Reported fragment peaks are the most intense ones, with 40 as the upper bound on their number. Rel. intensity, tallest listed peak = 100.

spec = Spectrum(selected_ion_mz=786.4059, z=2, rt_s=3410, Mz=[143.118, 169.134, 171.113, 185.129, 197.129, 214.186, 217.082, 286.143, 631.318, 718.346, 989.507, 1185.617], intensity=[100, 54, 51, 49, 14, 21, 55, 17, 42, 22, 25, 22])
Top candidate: GIDTPVGTLSGGNQQK
Confidence: fairly high, 90%
Modifications: none | Formula: C65H110N20O25 | Monoisotopic mass: 1570.7951 Da | Error: +1.4 ppm | Bonds covered: 6 of 15 | Precursor neutral mass: 1570.797 Da
Interpreted peaks:
631.32: y6+
718.35: y7+
989.51: y10+
1185.62: y12+
171.11: b2+
286.14: b3+
143.12: a2+
169.13: internal-PV-CO
197.13: internal-PV
217.08: internal-DT

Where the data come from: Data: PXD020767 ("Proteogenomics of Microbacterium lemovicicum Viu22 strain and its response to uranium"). Sample source (organism): Microbacterium sp. LEw-1055. Shotgun proteomics of the bacterium Microbacterium lemovicicum Viu22 exposed to 10 µM uranyl nitrate versus an untreated control, sampled at 30 min, 4 h and 24 h. Proteins were identified against a database derived from the strain's complete genome. Proteins separated by SDS-PAGE, bands sliced and digested with trypsin; peptides analysed by nanoLC-MS/MS on a Q Exactive HF with a 180-min gradient. Conditions of this sample: strain: Viu22. enzyme=trypsin. Measured on Q Exactive HF.